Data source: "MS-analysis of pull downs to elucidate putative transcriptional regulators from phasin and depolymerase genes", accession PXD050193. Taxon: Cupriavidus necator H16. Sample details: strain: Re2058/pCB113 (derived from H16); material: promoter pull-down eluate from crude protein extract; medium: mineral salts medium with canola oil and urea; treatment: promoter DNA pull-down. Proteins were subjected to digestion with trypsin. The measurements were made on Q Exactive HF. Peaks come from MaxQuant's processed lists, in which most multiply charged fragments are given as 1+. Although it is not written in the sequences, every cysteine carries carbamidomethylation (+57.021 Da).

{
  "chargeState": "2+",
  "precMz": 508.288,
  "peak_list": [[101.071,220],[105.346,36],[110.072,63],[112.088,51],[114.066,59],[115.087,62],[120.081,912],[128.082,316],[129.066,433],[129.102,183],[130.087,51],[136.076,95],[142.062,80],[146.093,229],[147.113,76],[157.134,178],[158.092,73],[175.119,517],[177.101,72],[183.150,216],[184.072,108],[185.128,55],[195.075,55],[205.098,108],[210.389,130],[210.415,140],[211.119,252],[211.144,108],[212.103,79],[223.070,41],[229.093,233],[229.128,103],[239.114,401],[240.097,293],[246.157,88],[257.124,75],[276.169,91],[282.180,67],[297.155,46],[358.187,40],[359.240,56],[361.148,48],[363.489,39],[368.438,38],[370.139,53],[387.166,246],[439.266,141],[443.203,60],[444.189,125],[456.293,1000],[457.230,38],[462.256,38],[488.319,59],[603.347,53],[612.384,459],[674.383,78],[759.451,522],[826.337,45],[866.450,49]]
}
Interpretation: QQFGVPIAR
Assignment confidence: near certain
Next best: none close
Elemental formula: C46H74N14O12; Calculated monoisotopic mass: 1014.5611 Da; Matched intensity: 64%; Cleavages seen: 6 of 8; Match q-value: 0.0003; Precursor neutral mass: 1014.561 Da; Residues the ladder does not order: G4-V5
What each peak is: y4 = 456.293 | Imm-F = 120.081 | y7 = 759.451 | y1 = 175.119 | y6 = 612.384 | b2-H2O = 239.114 | b2-NH3 = 240.097 | b3-NH3 = 387.166 | a1 = 101.071 | PI-CO internal = 183.150 | IA-CO internal = 157.134 | y4-NH3 = 439.266 | b4-NH3 = 444.189 | PI internal = 211.144 | FG internal = 205.098 | a2 = 229.128 | y2 = 246.157 | b2 = 257.124 | y1-NH3 = 158.092 | FG-CO internal = 177.101 | PIA internal = 282.180 | b4-H2O = 443.203 | y3 = 359.240 | IA internal = 185.128 | Imm-R-NH3 = 112.088